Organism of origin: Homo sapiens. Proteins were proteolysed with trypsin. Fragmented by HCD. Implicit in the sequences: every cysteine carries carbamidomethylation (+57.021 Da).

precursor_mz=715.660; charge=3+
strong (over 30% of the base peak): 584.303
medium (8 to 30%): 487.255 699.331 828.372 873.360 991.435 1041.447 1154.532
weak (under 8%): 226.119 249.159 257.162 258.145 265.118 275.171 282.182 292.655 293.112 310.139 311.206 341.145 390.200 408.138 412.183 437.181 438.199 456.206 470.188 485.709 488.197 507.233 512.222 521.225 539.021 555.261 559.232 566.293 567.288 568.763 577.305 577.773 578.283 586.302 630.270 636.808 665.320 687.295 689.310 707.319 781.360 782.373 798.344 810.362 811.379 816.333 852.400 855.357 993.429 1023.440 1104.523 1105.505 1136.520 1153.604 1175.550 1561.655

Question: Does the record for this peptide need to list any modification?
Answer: Yes, this peptide carries deamidation on N1.

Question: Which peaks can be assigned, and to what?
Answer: 275.171 [y2]; 390.200 [y3]; 487.255 [y4]; 584.303 [y5]; 292.655 [y5++]; 699.331 [y6]; 828.372 [y7]; 991.435 [y8]; 1104.523 [y9]; 1175.550 [y10]; 636.808 [y11++]; 665.320 [y12++]; 488.197 [b4]; 559.232 [b5]; 630.270 [b6]; 687.295 [b7]; 816.333 [b8]; 873.360 [b9]; 437.181 [b9++]; 485.709 [b10++]; 1041.447 [b11]; 521.225 [b11++]; 1154.532 [b12]; 577.773 [b12++]; 1561.655 [b15]; 257.162 [y2-H2O]; 258.145 [y2-NH3]; 566.293 [y5-H2O]; 810.362 [y7-H2O]; 341.145 [b3-H2O]; 470.188 [b4-H2O]; 855.357 [b9-H2O]; 1023.440 [b11-H2O]; 512.222 [b11-H2O++]; 1136.520 [b12-H2O]; 568.763 [b12-H2O++]; 226.119 [internal-GPA]; 265.118 [internal-YE-CO]; 282.182 [internal-PAL]; 293.112 [internal-YE]; 310.139 [internal-DPP]; 408.138 [internal-YED]; 438.199 [internal-PPDQ]; 689.310 [internal-PALYED]

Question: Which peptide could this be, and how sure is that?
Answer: N(+0.98)DKEAAGEGPALYEDPPDQK
How sure: firm
Alternatives: none found

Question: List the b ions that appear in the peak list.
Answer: b4, b5, b6, b7, b8, b9, b10, b11, b12 and b15.

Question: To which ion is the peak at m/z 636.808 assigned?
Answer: The peak at m/z 636.808 is y11++: the last 11 residues (PALYEDPPDQK), charge 2+.

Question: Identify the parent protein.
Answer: DNA repair nuclease/redox regulator APEX1 (APEX1, P27695), residues 33 to 52.

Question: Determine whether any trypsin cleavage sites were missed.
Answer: The count is 1, after K3.